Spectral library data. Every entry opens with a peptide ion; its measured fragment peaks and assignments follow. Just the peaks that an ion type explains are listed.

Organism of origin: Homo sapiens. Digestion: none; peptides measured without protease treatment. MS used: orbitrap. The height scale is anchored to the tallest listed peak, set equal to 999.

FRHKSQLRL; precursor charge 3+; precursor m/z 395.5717
(110.071 906) imm(H) | (112.087 88) imm(R-NH3) | (120.081 880) imm(F) | (132.101 239) y1 | (216.098 203) internal SQ |
(221.122 86) b3++ | (266.161 100) internal HK | (270.193 237) y2-H2O | (271.177 154) y2-NH3 | (287.150 612) b2-NH3 |
(288.203 266) y2 | (304.177 568) b2 | (389.896 80) precursor-NH3+++ | (401.286 291) y3 | (422.261 142) internal RHK |
(441.234 320) b3 | (485.283 92) internal SQLR | (512.320 165) y4-NH3 | (519.320 74) y8++ | (529.345 451) y4 |
(569.331 880) b4 | (598.368 118) y5-H2O | (616.377 999) y5 | (656.363 148) b5 | (744.474 140) y6
Probability: 0.99

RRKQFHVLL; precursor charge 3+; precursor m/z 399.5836
(110.071 93) imm(H) | (120.081 39) imm(F) | (132.102 33) y1 | (245.186 31) y2 | (688.436 47) a5 |
(716.429 47) b5 | (825.495 563) a6 | (836.462 194) b6-NH3 | (853.491 999) b6 | (924.563 944) a7 |
(935.530 57) b7-NH3 | (952.558 318) b7 | (1037.646 58) a8 | (1065.641 25) b8
Probability: 0.99

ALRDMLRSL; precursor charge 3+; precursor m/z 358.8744
(112.087 53) imm(R-NH3) | (132.102 49) y1 | (157.133 254) a2 | (185.128 34) b2 | (219.134 48) y2 |
(270.193 46) internal LR | (375.235 251) y3 | (385.219 104) internal LRD | (436.742 37) y7-H2O++ | (437.234 92) y7-NH3++ |
(456.257 198) b4 | (488.319 228) y4 | (516.259 40) internal LRDM | (559.301 46) a5 | (587.296 50) b5 |
(619.360 80) y5 | (734.387 166) y6 | (873.460 63) y7-NH3 | (890.487 999) y7 | (985.560 48) y8-H2O |
(1003.571 836) y8
Probability: 0.99

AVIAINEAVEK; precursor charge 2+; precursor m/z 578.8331
(129.102 578) y1-H2O | (130.086 141) y1-NH3 | (143.118 532) a2 | (147.113 184) y1 | (171.113 999) b2 |
(258.145 104) y2-H2O | (276.156 132) y2 | (284.197 227) b3 | (375.224 113) y3 | (689.346 236) y6 |
(802.432 246) y7 | (873.467 333) y8 | (986.549 100) y9
Probability: 0.99